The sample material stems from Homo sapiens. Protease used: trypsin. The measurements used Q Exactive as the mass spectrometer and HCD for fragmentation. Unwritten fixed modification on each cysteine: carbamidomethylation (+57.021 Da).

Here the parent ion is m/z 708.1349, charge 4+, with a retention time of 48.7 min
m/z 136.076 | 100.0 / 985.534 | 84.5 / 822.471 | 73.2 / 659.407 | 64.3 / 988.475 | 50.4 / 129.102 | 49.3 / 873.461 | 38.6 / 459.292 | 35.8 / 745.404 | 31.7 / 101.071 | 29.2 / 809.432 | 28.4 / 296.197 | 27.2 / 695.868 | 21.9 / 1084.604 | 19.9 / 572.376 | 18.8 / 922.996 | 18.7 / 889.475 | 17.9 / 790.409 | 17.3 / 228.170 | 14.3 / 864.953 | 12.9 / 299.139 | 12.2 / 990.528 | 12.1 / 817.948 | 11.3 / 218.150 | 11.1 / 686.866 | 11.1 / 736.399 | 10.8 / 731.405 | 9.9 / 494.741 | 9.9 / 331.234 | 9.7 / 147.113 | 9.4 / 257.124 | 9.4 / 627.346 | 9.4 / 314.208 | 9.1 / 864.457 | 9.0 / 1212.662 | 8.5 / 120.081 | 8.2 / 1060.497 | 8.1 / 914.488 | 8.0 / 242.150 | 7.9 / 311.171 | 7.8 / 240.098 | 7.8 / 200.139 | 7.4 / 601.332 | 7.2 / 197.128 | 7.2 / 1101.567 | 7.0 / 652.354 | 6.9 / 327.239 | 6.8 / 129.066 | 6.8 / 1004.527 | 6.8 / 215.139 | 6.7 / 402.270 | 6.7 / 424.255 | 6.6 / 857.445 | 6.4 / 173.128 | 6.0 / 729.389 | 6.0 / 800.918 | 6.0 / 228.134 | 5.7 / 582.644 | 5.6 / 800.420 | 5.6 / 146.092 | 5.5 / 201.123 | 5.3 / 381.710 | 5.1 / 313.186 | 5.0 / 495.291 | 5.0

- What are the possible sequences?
  VKVGNEYVTKGQSVQQVYYSIGALAK 99%

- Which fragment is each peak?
  101.071 is imm. Q | 129.066 is GA internal | 129.102 is y1-H2O | 136.076 is imm. Y | 147.113 is y1 | 200.139 is y2-H2O | 201.123 is y2-NH3 | 218.150 is y2 | 228.134 is VQ internal | 228.170 is b2 | 242.150 is IGA internal | 257.124 is QQ internal | 313.186 is GALA internal | 314.208 is y3-NH3 | 327.239 is b3 | 331.234 is y3 | 402.270 is y4 | 459.292 is y5 | 572.376 is y6 | 582.644 is b16(3+) | 627.346 is b6 | 652.354 is b12(2+) | 659.407 is y7 | 686.866 is b13-H2O(2+) | 695.868 is b13(2+) | 736.399 is b14-H2O(2+) | 745.404 is b14(2+) | 790.409 is b7 | 800.420 is b15-H2O(2+) | 800.918 is b15-NH3(2+) | 809.432 is b15(2+) | 822.471 is y8 | 864.457 is b16-H2O(2+) | 864.953 is b16-NH3(2+) | 873.461 is b16(2+) | 889.475 is b8 | 914.488 is b17-NH3(2+) | 922.996 is b17(2+) | 985.534 is y9 | 990.528 is b9 | 1004.527 is b18(2+) | 1084.604 is y10 | 1212.662 is y11

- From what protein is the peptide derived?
  Myosin-6 (MYH6, P13533), residues 405 to 430.